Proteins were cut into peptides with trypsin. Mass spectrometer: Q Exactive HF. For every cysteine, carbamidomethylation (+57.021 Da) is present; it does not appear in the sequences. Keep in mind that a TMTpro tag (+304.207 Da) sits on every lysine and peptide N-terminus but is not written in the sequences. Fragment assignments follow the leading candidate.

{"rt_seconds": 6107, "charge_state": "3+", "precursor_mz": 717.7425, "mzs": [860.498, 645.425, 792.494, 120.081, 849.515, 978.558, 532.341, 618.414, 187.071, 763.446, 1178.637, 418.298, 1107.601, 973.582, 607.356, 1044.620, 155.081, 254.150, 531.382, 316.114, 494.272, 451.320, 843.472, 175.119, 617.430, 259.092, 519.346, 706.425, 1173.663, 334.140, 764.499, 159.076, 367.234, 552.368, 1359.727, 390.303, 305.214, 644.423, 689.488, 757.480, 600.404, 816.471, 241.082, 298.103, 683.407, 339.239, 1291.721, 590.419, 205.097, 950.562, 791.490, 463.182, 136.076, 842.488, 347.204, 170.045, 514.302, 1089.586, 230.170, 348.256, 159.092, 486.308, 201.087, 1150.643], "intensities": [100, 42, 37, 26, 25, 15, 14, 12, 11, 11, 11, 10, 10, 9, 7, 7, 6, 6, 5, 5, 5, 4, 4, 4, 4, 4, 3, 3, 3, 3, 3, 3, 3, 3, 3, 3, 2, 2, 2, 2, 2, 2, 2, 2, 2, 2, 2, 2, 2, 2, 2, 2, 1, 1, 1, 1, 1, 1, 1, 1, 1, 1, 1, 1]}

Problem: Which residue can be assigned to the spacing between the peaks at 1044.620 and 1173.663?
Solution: A gap of 129.043 fits glutamate (E), residue mass 129.043.

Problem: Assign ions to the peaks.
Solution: 120.081 = immonium F, 155.081 = internal-PG, 159.076 = internal-GE-CO, 175.119 = y1, 187.071 = internal-GE, 201.087 = internal-EA, 205.097 = internal-FG, 241.082 = internal-EE-H2O, 254.150 = internal-PGV, 259.092 = internal-EE, 298.103 = internal-GEE-H2O, 305.214 = tag ion, 316.114 = internal-GEE, 334.140 = internal-FGE, 347.204 = y3, 367.234 = internal-LPGV, 390.303 = a1, 418.298 = b1, 463.182 = internal-FGEE, 494.272 = y4, 514.302 = y10-NH3++, 532.341 = b2, 607.356 = y5, 617.430 = a3, 645.425 = b3, 706.425 = y6, 763.446 = y7, 764.499 = a4, 792.494 = b4, 842.488 = y8-H2O, 843.472 = y8-NH3, 849.515 = b5, 860.498 = y8, 950.562 = a6, 973.582 = y9, 978.558 = b6, 1044.620 = y10, 1089.586 = b7-H2O, 1107.601 = b7, 1150.643 = a8, 1173.663 = y11, 1178.637 = b8, 1291.721 = b9, 1359.727 = y13

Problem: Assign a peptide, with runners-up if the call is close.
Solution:
1) INLFGEEALPGVLFTAR, almost certain

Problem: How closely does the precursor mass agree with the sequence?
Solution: Computed m/z 717.7426, giving -0.2 ppm error.